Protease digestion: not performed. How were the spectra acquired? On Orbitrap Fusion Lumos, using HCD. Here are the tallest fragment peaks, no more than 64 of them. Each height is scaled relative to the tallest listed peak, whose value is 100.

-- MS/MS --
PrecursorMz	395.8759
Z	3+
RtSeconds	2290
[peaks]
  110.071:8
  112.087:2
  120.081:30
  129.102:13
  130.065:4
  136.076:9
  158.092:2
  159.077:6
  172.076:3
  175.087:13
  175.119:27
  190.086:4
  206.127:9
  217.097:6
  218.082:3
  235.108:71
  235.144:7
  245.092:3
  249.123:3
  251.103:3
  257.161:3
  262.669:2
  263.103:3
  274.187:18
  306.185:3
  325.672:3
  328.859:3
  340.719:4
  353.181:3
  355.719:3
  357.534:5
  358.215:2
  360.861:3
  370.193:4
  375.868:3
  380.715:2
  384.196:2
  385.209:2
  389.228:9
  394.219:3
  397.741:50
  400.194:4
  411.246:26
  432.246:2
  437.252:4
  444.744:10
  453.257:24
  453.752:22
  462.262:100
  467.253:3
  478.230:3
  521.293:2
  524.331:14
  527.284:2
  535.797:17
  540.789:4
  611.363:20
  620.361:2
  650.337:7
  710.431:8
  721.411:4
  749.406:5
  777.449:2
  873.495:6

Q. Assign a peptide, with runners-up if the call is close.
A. DFENRLHVR 99%

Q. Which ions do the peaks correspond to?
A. 110.071 -> imm(H) | 112.087 -> imm(R-NH3) | 120.081 -> imm(F) | 158.092 -> y1-NH3 | 175.119 -> y1 | 206.127 -> y3++ | 235.108 -> a2 | 245.092 -> b2-H2O | 257.161 -> y2-NH3 | 262.669 -> y4++ | 263.103 -> b2 | 274.187 -> y2 | 340.719 -> y5++ | 357.534 -> y8+++ | 389.228 -> y6-NH3++ | 394.219 -> y3-NH3 | 397.741 -> y6++ | 400.194 -> int. ENR | 411.246 -> y3 | 453.257 -> y7-H2O++ | 453.752 -> y7-NH3++ | 462.262 -> y7++ | 521.293 -> int. NRLH | 524.331 -> y4 | 527.284 -> y8-NH3++ | 535.797 -> y8++ | 777.449 -> y6-NH3